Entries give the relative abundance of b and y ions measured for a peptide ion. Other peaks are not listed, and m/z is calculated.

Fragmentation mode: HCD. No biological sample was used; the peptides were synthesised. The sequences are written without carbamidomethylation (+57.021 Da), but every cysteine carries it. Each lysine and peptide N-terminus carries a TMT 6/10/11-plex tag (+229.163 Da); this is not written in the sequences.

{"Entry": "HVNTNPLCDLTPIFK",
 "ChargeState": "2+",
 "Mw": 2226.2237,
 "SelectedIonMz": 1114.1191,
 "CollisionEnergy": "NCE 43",
 "mzs": [367.229,376.276,466.298,523.344,580.340,636.428,681.388,733.481,795.431,834.529,892.484,947.613,1005.568,1280.625],
 "intensities": [100,36,38,42,28,4,13,58,37,7,5,5,5,10],
 "ion": ["b1","y1","b2","y2","b3","y3","b4","y4","b5","y5","b6","y6","b7","b9"]}

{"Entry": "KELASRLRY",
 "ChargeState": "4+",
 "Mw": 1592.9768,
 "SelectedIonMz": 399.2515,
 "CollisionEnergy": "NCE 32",
 "mzs": [182.081,294.218,338.182,358.739,381.913,415.281,419.608,439.764,450.800,451.266,494.316,504.285,628.908],
 "intensities": [2,2,2,100,4,15,2,6,5,5,2,2,1],
 "ion": ["y1","b1²⁺","y2","b2²⁺","b6³⁺","b3²⁺","b7³⁺","y7²⁺","b4²⁺","y3","b5²⁺","y8²⁺","b7²⁺"]}

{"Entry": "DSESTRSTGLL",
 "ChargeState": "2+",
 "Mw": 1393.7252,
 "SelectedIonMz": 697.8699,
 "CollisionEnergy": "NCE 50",
 "mzs": [132.102,245.186,345.197,432.229,453.230,561.272,632.323,646.388,648.304,747.436,749.352,834.468,1050.543],
 "intensities": [18,13,97,53,9,100,3,8,56,2,18,6,15],
 "ion": ["y1","y2","b1","b2","b6²⁺","b3","b10²⁺","y6","b4","y7","b5","y8","y10"]}

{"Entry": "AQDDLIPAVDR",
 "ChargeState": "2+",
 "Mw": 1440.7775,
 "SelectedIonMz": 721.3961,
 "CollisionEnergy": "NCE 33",
 "mzs": [175.119,290.146,301.207,389.214,429.266,460.251,544.293,557.304,659.320,670.388,772.404,783.472,885.488,898.499,1013.526,1053.578,1141.585,1152.646,1267.673],
 "intensities": [100,6,27,3,12,2,40,35,58,7,40,36,49,23,7,4,8,1,14],
 "ion": ["y1","y2","b1","y3","b2","y4","b3","y5","b4","y6","b5","y7","b6","y8","y9","b8","y10","b9","b10"]}

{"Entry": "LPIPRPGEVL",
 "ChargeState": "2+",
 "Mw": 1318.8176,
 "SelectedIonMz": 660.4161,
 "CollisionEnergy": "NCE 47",
 "mzs": [132.102,231.170,343.254,403.776,440.307,514.287,545.335,553.391,670.388,767.441,880.525,977.578],
 "intensities": [5,27,100,4,25,49,2,45,1,26,4,50],
 "ion": ["y1","y2","b1","b5²⁺","b2","y5","b8²⁺","b3","y6","y7","y8","y9"]}

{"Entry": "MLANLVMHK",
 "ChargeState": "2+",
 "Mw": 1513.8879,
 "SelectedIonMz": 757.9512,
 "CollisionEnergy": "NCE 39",
 "mzs": [361.211,376.276,474.295,513.335,545.332,570.317,644.375,659.375,743.444,772.459,856.528,871.527,970.571,1002.568,1041.608,1154.692],
 "intensities": [82,100,37,86,27,8,69,67,31,63,14,65,14,29,22,18],
 "ion": ["b1","y1","b2","y2","b3","b8²⁺","y3","b4","y4","b5","y5","b6","y6","b7","y7","y8"]}

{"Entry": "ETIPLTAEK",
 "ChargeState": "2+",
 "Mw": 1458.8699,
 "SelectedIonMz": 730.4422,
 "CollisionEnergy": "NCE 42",
 "mzs": [339.205,359.213,376.276,460.260,505.318,573.345,576.355,670.397,677.403,783.481,790.487,884.529,887.540,955.566,1000.624,1084.609,1101.672],
 "intensities": [1,50,31,100,15,38,19,5,19,6,7,4,47,1,2,1,2],
 "ion": ["y4²⁺","b1","y1","b2","y2","b3","y3","b4","y4","b5","y5","b6","y6","b7","y7","b8","y8"]}

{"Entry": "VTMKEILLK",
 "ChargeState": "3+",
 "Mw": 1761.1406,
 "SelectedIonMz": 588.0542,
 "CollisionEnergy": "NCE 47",
 "mzs": [329.239,376.276,430.286,459.796,489.360,524.317,561.327,580.859,601.418,602.444,637.401,666.938,715.528,717.462,844.570,918.585,1047.627],
 "intensities": [63,100,38,13,53,62,20,30,7,43,16,4,23,11,12,7,10],
 "ion": ["b1","y1","b2","b4²⁺","y2","b5²⁺","b3","b6²⁺","y6²⁺","y3","b7²⁺","y7²⁺","y4","y8²⁺","y5","b4","b5"]}

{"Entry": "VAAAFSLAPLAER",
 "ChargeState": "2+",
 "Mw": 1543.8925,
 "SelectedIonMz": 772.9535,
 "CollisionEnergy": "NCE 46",
 "mzs": [175.119,304.162,329.239,375.199,400.276,471.313,488.283,542.350,585.336,656.373,689.418,769.457,776.450,856.489,889.534,960.572,1003.557,1074.594,1145.631,1216.668],
 "intensities": [100,9,89,10,69,55,3,54,20,9,26,4,29,5,6,4,3,3,3,6],
 "ion": ["y1","y2","b1","y3","b2","b3","y4","b4","y5","y6","b5","y7","b6","y8","b7","b8","y9","y10","y11","y12"]}

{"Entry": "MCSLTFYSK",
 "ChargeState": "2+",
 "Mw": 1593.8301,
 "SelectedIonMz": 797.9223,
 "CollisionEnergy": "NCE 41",
 "mzs": [361.211,376.276,463.308,521.241,608.273,626.371,721.357,773.440,822.405,874.487,969.474,987.571,1074.603,1132.537,1219.569,1234.634],
 "intensities": [83,57,69,71,100,54,79,39,82,33,31,11,9,13,4,8],
 "ion": ["b1","y1","y2","b2","b3","y3","b4","y4","b5","y5","b6","y6","y7","b7","b8","y8"]}

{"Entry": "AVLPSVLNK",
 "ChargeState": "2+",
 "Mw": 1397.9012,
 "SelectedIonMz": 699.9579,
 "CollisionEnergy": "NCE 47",
 "mzs": [301.207,376.276,400.276,490.319,513.360,603.403,610.413,697.445,702.471,789.503,796.513,886.556],
 "intensities": [100,16,74,15,25,11,1,5,3,3,1,9],
 "ion": ["b1","y1","b2","y2","b3","y3","b4","b5","y4","y5","b6","y6"]}

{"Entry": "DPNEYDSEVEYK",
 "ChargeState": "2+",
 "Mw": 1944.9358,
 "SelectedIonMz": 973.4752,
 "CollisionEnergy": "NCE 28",
 "mzs": [345.197,376.276,539.339,556.293,668.382,685.335,767.450,801.380,848.399,896.493,963.426,983.525,1098.552,1179.500,1261.615,1278.569,1390.658,1407.611,1601.753],
 "intensities": [100,20,25,5,15,15,11,12,7,5,40,38,8,9,8,6,3,6,21],
 "ion": ["b1","y1","y2","b3","y3","b4","y4","y11²⁺","b5","y5","b6","y6","y7","b8","y8","b9","y9","b10","y11"]}